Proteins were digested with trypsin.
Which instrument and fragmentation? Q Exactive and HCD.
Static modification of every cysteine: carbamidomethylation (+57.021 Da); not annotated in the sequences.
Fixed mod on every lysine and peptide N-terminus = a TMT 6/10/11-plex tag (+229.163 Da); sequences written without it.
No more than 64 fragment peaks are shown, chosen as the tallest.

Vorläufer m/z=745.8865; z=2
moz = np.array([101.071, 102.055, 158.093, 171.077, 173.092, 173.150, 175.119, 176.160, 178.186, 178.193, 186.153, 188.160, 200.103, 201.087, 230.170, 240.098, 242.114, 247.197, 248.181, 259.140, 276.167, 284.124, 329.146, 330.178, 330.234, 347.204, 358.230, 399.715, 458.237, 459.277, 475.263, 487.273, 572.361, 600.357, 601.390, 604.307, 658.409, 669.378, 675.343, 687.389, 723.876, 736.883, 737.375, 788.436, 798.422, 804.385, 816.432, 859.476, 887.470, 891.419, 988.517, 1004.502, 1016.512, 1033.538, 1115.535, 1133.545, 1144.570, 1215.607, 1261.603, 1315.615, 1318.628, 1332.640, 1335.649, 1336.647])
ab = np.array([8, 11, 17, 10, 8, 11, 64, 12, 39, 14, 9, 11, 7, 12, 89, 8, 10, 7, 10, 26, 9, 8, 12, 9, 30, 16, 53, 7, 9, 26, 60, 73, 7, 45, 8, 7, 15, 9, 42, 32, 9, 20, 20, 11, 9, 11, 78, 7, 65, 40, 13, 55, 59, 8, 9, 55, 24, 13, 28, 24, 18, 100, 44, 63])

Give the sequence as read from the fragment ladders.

Charge 2+ and m/z 745.8865 put the neutral mass of the precursor at 1489.758 Da.

y series, read from the C-terminus, starting from water plus a proton (19.018):
y1 175.119: +156.101 = R
y2 276.167: +101.048 = T
y3 347.204: +71.037 = A
y4 475.263: +128.059 = Q
y5 604.307: +129.044 = E
y6 675.343: +71.036 = A
y7 804.385: +129.042 = E
y8 891.419: +87.034 = S
y9 1004.502: +113.083 = L/I
y10 1133.545: +129.043 = E
Last y ion to whole peptide (MH+): 357.22 = Q with the terminal +229.16

Here is the b series, read from the N-terminus and starting from a proton (1.007):
b1 358.230: +357.223 = Q with the terminal +229.16
b2 487.273: +129.043 = E
b3 600.357: +113.084 = L/I
b4 687.389: +87.032 = S
b5 816.432: +129.043 = E
b6 887.470: +71.038 = A
b7 1016.512: +129.042 = E
b8 1144.570: +128.058 = Q
b9 1215.607: +71.037 = A
Going from the last b ion to the whole peptide (MH+ minus water): 257.15 = a gap that may be R + T (this step gives no order)

We match the spectrum to QELSEAEQATR, calculated mass 1489.758 Da. The masses do not tell L from I, so that choice is not read from the ladders.

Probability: 0.99
Annotated peaks: 175.119 (y(1)) | 276.167 (y(2)) | 347.204 (y(3)) | 475.263 (y(4)) | 604.307 (y(5)) | 675.343 (y(6)) | 804.385 (y(7)) | 891.419 (y(8)) | 1004.502 (y(9)) | 1133.545 (y(10)) | 358.230 (b(1)) | 487.273 (b(2)) | 600.357 (b(3)) | 687.389 (b(4)) | 816.432 (b(5)) | 887.470 (b(6)) | 1016.512 (b(7)) | 1144.570 (b(8)) | 1215.607 (b(9)) | 158.093 (y(1)-NH3) | 259.140 (y(2)-NH3) | 330.178 (y(3)-NH3) | 458.237 (y(4)-NH3) | 1115.535 (y(10)-H2O) | 669.378 (b(4)-H2O) | 798.422 (b(5)-H2O) | 330.234 (a(1)) | 459.277 (a(2)) | 572.361 (a(3)) | 788.436 (a(5)) | 859.476 (a(6)) | 988.517 (a(7)) | 736.883 (precursor-H2O(2+)) | 737.375 (precursor-NH3(2+)) | 173.092 (internal-AT) | 200.103 (internal-QA) | 201.087 (internal-EA) | 329.146 (internal-AEQ) | 101.071 (imm(Q)) | 102.055 (imm(E)) | 230.170 (intact tag)